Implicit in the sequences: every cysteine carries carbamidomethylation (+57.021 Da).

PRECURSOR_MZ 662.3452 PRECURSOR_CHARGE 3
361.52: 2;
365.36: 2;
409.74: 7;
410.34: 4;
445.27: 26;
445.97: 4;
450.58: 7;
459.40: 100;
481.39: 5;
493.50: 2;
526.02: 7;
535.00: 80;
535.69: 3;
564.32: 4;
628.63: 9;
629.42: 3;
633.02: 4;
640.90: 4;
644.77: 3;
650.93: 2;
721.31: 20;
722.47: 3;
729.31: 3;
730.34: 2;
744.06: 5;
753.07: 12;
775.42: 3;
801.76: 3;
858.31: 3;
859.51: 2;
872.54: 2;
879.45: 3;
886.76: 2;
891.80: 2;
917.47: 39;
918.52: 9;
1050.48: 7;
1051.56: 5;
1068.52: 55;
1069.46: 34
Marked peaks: y6 at 729.31; y7 +E at 858.31; y9 +PL at 1068.52; y9 2+ at 535.00; y11 2+ +PV at 633.02; b6 at 721.31; b7 2+ +P at 409.74; b8 +V at 917.47; b8 2+ at 459.40; b10 2+ +PL at 564.32; b11 2+ +E at 628.63; b13 2+ +TF at 753.07; y9-H2O at 1050.48; b6 isotope at 722.47; y7 isotope at 859.51; b8 isotope at 918.52; y9-H2O isotope at 1051.56; y9 isotope at 1069.46
Putative IDs:
1) DIVHQQPVPLETFYNGK 0.99
Modifications: none; Theoretical neutral mass: 1984.0054 Da; Precursor error: +4.2 ppm; Intensity explained: 81%; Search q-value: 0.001; Protein's organism: Trypanosoma brucei; Precursor neutral mass: 1984.014 Da

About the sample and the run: The specimen is from Trypanosoma brucei. Sample conditions: material: cell lysate; treatment: affinity pull-down with TbUMSBP2 bait; extract: high-salt eluate, SDS-PAGE gel band, tryptic digest. Enzymatic digestion was performed using trypsin. For these measurements the instrument was LTQ Orbitrap and fragmentation was done by CID. Low-resolution MS/MS; allow 0.5 m/z on fragment masses.